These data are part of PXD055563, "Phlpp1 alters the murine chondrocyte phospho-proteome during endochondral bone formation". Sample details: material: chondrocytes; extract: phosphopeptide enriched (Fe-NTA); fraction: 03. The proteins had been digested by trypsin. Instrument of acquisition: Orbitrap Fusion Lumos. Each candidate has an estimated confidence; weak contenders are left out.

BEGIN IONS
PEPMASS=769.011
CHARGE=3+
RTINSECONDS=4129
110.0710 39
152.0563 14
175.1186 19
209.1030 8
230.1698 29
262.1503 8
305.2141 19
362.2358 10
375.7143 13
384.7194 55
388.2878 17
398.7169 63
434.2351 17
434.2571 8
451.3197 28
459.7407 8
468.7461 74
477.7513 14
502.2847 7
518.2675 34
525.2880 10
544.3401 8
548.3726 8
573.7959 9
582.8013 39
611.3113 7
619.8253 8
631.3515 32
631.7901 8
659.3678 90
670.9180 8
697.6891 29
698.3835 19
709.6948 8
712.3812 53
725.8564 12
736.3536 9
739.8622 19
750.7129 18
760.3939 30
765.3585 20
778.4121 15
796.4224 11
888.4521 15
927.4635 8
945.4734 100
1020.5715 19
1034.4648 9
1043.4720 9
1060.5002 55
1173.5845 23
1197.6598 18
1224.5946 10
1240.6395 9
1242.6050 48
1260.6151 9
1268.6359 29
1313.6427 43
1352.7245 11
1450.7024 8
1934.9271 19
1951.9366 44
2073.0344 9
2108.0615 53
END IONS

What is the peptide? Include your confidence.
[TMTpro]-GLS[Phospho]DHAS[Phospho]LDGQELGAQSR - almost certain, 99%

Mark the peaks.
[(175.12, "y1 +R"), (262.15, "y2 +S"), (518.27, "y5 +GAQ"), (631.35, "y6 +L"), (760.39, "y7 +E"), (888.45, "y8 +Q"), (945.47, "y9 +G"), (1060.50, "y10 +D"), (1173.58, "y11 +L"), (362.24, "b1 +[TMTpro]-G"), (927.46, "y9-H2O"), (1043.47, "y10-NH3"), (1242.61, "y12-H3PO4"), (1313.64, "y13-H3PO4"), (1450.70, "y14-H3PO4"), (725.86, "y14-H3PO4^2+"), (544.34, "b3-H3PO4"), (659.37, "b4-H3PO4"), (796.42, "b5-H3PO4"), (398.72, "b5-H3PO4^2+"), (434.24, "b6-H3PO4^2+"), (1034.46, "b7-H3PO4"), (631.79, "b9-H3PO4^2+"), (736.35, "p-H3PO4^3+"), (209.10, "int HA"), (110.07, "immonium H"), (305.21, "intact tag")]

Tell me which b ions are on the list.
b1.

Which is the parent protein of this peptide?
SH3 domain-binding protein 5-like (Sh3bp5l, Q99LH9), residues 355 to 372 (shared; other genes: 1).